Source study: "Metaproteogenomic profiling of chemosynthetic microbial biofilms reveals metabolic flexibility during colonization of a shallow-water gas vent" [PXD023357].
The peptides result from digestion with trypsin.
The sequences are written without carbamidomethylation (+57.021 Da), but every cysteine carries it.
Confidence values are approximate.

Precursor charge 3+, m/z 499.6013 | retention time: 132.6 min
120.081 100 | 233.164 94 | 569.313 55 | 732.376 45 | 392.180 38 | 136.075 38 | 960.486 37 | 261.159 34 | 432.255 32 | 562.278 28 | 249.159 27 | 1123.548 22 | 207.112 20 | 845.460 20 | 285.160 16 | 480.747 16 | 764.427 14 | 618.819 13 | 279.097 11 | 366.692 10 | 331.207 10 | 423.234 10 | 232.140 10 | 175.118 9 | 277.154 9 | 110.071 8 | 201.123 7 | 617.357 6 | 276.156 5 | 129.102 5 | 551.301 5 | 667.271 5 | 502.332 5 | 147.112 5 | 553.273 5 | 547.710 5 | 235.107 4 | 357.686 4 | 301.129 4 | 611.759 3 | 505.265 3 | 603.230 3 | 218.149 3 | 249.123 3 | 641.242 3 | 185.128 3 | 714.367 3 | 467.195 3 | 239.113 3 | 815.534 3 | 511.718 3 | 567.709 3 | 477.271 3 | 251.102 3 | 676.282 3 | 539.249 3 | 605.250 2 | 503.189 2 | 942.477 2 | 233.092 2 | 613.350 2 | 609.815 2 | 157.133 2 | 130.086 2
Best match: LFLYDLYHTVGR
Reliability: near certain
Modifications: none
Molecular formula: C72H105N17O18
Monoisotopic mass: 1495.7823 Da
Error: -0.2 ppm
Share of listed intensity explained: 86%
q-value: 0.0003
Measured neutral mass: 1495.782 Da
Order not shown by the fragments: L1-F2
Identified fragments:
175.118  y(1)+
232.140  y(2)+
331.207  y(3)+
432.255  y(4)+
569.313  y(5)+
285.160  y(5)++
732.376  y(6)+
366.692  y(6)++
845.460  y(7)+
423.234  y(7)++
960.486  y(8)+
480.747  y(8)++
1123.548  y(9)+
562.278  y(9)++
618.819  y(10)++
261.159  b(2)+
551.301  y(5)-H2O+
276.156  y(5)-H2O++
714.367  y(6)-H2O+
357.686  y(6)-H2O++
942.477  y(8)-H2O+
553.273  y(9)-H2O++
609.815  y(10)-H2O++
233.164  a(2)+
201.123  internal TV
239.113  internal HT
249.159  internal LY-CO
251.102  internal YD-CO
277.154  internal LY
279.097  internal YD
301.129  internal YH
392.180  internal LYD
505.265  internal LYDL
539.249  internal FLYD
110.071  H immonium
120.081  F immonium
136.075  Y immonium